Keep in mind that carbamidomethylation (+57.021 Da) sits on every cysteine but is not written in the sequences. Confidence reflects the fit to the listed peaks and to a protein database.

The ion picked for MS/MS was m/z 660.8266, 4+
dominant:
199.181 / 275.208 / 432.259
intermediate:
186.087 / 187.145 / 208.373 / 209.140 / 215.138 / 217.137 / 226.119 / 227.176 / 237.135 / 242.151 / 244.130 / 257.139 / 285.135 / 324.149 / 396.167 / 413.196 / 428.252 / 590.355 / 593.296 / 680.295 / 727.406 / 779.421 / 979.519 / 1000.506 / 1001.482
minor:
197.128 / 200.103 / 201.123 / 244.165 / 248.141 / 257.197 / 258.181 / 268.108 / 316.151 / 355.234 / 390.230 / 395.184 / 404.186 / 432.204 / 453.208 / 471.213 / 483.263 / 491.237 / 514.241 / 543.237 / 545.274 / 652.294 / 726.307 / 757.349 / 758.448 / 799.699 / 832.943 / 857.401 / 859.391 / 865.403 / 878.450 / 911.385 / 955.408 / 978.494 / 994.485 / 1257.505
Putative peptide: LIQFHFHWGSSDGQGSEHTVDKK (confidence 90%)
Formula: C118H170N34O36 | Calculated monoisotopic mass: 2639.2517 Da | Matched intensity: 37% | Cleavages seen: 9 of 22 | Protein's organism: Felis catus | Neutral mass: 2639.277 Da
Ions assigned: 275.208 is y2 | 390.230 is y3 | 590.355 is y5 | 727.406 is y6 | 1000.506 is y9 | 593.296 is y11 2+ | 859.391 is y16 2+ | 227.176 is b2 | 355.234 is b3 | 257.197 is y2-H2O | 258.181 is y2-NH3 | 757.349 is y15-H2O 2+ | 199.181 is a2 | 316.151 is internal-TVD | 413.196 is internal-QFH | 432.204 is internal-FHF | 453.208 is internal-HTVD | 471.213 is internal-FHW

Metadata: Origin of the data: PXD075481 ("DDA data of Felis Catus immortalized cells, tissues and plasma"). Species of origin: Felis catus. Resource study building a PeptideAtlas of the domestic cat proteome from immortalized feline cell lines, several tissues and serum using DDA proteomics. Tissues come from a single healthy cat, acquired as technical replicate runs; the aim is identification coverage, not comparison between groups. Sample details: material: brain tissue; health: healthy. Protein cleavage by trypsin. Spectra from Q Exactive HF, fragmentation method HCD.